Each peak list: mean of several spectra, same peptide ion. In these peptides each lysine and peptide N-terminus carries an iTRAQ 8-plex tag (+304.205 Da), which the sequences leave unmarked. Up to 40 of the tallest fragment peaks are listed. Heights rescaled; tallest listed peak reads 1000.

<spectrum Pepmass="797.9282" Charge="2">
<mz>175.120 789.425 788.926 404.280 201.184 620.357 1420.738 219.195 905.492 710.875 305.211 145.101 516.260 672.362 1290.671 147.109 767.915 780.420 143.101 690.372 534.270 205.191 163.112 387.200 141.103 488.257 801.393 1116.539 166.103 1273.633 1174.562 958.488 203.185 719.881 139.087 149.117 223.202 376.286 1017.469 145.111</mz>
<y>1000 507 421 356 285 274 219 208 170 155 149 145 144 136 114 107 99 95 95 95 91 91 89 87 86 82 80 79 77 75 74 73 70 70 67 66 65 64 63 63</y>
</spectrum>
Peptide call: VTDVADRFPDR (confidence 0.99)
Modified residues: only the fixed ones | Molecular formula: C62[13C]7H111N20[15N]O22 | Intensity explained: 64% | Bond coverage: 6 of 10 | Protein match: Glycerophosphodiester phosphodiesterase, periplasmic (glpQ, P09394) | Position in protein: 85-95
Fragment ions: 175.12 y1, 305.21 intact tag, 376.29 a1, 387.20 y3, 404.28 b1, 488.26 y8++, 516.26 y4-H2O, 534.27 y4, 620.36 b3, 672.36 y5-H2O, 690.37 y5, 710.88 b10++, 788.93 precursor-H2O++, 789.43 precursor-NH3++, 905.49 b6, 1174.56 y10-NH3, 1420.74 b10

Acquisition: The material is from Escherichia coli. Peptide fragmentation: HCD.